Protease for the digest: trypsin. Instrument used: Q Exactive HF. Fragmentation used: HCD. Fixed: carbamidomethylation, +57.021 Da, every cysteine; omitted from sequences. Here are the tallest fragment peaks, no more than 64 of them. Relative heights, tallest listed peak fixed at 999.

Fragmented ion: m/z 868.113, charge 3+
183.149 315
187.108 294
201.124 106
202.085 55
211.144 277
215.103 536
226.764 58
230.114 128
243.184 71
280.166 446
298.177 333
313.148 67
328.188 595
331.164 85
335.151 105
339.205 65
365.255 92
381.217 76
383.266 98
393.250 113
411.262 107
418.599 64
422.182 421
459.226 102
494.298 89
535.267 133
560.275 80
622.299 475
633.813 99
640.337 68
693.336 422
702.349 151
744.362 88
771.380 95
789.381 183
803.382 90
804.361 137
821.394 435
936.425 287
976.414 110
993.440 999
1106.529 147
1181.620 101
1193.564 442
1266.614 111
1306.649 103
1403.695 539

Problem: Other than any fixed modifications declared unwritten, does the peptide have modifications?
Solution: No.

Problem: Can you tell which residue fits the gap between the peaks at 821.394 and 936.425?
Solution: The spacing of 115.031 matches aspartate (D), whose residue mass is 115.027.

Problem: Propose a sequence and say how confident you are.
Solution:
1. DILMTQTPLSLPVSLGDQASISCR [99%]

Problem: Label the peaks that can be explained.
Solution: 335.151 [y2+] | 422.182 [y3+] | 535.267 [y4+] | 622.299 [y5+] | 693.336 [y6+] | 821.394 [y7+] | 936.425 [y8+] | 993.440 [y9+] | 1106.529 [y10+] | 1193.564 [y11+] | 702.349 [b6+] | 804.361 [y7-NH3+] | 976.414 [y9-NH3+] | 201.124 [a2+] | 183.149 [internal-PL-CO] | 187.108 [internal-VS] | 211.144 [internal-PL] | 230.114 [internal-TQ] | 280.166 [internal-PLS-H2O] | 298.177 [internal-PLS] | 331.164 [internal-TQT] | 411.262 [internal-PLSL]

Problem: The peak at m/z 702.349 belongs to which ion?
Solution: The signal at m/z 702.349 is annotated b6+: the first 6 residues (DILMTQ), charge 1+.

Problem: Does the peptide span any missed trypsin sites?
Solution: Missed cleavages: none.